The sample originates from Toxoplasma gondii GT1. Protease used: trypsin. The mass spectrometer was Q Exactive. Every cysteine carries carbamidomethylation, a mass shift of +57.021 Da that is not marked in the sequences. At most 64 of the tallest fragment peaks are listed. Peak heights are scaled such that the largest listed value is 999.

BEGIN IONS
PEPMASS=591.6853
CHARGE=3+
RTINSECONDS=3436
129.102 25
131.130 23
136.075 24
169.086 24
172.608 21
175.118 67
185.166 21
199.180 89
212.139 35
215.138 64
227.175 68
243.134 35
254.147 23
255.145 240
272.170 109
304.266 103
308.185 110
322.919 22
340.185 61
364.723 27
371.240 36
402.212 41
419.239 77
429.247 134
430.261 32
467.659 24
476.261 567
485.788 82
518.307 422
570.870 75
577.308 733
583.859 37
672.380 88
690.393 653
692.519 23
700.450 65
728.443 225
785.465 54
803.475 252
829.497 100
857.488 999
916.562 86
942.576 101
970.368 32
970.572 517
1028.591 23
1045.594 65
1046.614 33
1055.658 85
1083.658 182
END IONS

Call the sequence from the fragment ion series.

Precursor m/z = 591.6853, charge = 3+, neutral mass = 1772.034 Da.

We read the y series from the C-terminus, starting from water plus a proton (19.018):
y1 175.118: +156.100 = R
y2 272.170: +97.052 = P
y3 419.239: +147.069 = F
y4 476.261: +57.022 = G
y5 577.308: +101.047 = T
y6 690.393: +113.085 = L/I
y7 803.475: +113.082 = L/I
y8 916.562: +113.087 = L/I
y9 1045.594: +129.032 = E
Mass difference, last y ion to MH+: 727.45 = a gap, left open

Start at 1.007 (a proton) and follow the b series from the N-terminus:
b ion 371.240: +370.233 = a gap, left open
b ion 518.307: +147.067 = F
b ion 728.443: +210.136 = perhaps L/I + P (order unknown)
b ion 857.488: +129.045 = E
b ion 970.572: +113.084 = L/I
b ion 1083.658: +113.086 = L/I

Partial sequence: <gap 370.233>F<gap 210.136>ELLLTGFPR. L stands for leucine or isoleucine, which have the same mass.

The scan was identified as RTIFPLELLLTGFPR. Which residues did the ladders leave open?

RTI accounts for the 370.233 gap (calc. 370.233).
PL accounts for the 210.136 gap (calc. 210.137).
Peptide mass: 1772.035 Da (calculated).

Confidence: confident
Marked peaks:
175.118: y1
199.180: LL-CO internal
215.138: TI internal
227.175: LL internal
243.134: LE internal
255.145: y2-NH3
272.170: y2
308.185: b5²⁺
340.185: PLE internal
364.723: b6²⁺
371.240: b3
402.212: y3-NH3
419.239: y3
429.247: b7²⁺
476.261: y4
485.788: b8²⁺
518.307: b4
577.308: y5
672.380: y6-H2O
690.393: y6
700.450: a6
728.443: b6
785.465: y7-H2O
803.475: y7
857.488: b7
916.562: y8
942.576: a8
970.572: b8
1045.594: y9
1055.658: a9
1083.658: b9